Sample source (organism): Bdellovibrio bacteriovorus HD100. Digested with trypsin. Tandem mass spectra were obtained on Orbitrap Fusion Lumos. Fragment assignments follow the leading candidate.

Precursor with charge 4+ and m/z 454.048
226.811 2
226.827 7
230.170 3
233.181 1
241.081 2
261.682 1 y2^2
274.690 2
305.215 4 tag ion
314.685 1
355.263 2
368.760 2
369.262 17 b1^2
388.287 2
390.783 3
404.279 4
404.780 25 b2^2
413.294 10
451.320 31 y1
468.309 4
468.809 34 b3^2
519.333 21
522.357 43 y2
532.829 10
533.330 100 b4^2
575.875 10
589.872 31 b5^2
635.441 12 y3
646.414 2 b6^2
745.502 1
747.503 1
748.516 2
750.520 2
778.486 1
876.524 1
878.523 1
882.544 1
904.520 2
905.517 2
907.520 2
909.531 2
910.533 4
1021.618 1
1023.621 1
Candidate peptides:
1. (tmtpro)-K(tmtpro)AQELLAK(tmtpro)	0.99
Calculated mass: 1812.1655 Da
Backbone bonds with an ion: 7 of 7
Source protein: ABC-type Dipeptide transport protein, periplasmic (dppA, Q6MQU9)
Position in protein: 351-358
Protein's organism: Bdellovibrio bacteriovorus
Neutral mass: 1812.163 Da